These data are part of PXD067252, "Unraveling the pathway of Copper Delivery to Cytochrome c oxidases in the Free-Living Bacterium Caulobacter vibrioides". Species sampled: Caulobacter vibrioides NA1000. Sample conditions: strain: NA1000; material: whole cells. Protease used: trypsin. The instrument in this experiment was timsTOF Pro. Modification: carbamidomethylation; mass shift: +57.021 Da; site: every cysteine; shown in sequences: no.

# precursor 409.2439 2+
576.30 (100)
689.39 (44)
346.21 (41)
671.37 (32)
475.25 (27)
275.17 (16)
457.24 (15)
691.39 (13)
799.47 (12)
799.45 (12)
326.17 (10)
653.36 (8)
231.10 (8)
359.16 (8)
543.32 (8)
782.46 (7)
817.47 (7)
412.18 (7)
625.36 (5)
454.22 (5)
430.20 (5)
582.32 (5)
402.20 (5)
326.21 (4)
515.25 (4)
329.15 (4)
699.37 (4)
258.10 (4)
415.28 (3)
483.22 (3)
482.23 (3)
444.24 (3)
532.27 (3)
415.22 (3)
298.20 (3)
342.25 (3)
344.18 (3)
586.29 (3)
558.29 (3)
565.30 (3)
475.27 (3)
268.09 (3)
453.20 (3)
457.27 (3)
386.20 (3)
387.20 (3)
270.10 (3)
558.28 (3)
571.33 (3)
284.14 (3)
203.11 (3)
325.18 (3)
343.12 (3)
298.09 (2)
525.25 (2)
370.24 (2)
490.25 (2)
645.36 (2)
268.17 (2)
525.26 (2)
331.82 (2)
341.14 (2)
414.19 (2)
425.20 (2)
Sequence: KLTEAGAK, 99%
Modifications: none
Calculated mass: 816.4705 Da
Bonds covered: 6 of 7
From protein: Large ribosomal subunit protein bL12 (rplL, B8GZW2)
Protein positions: 116-123
Taxon: Caulobacter vibrioides
Measured neutral mass: 816.473 Da
Residues the ladder does not order: G6-A7
Ion assignments:
internal-TE	231.10
y3	275.17
b3-NH3	326.21
internal-EAGA	329.15
y4	346.21
internal-TEAG	359.16
internal-LTEA	415.22
y5-H2O	457.24
y5	475.25
b5	543.32
y6-H2O	558.29
y6	576.30
b6-H2O	582.32
b7-H2O	653.36
b7	671.37
y7	689.39
precursor	817.47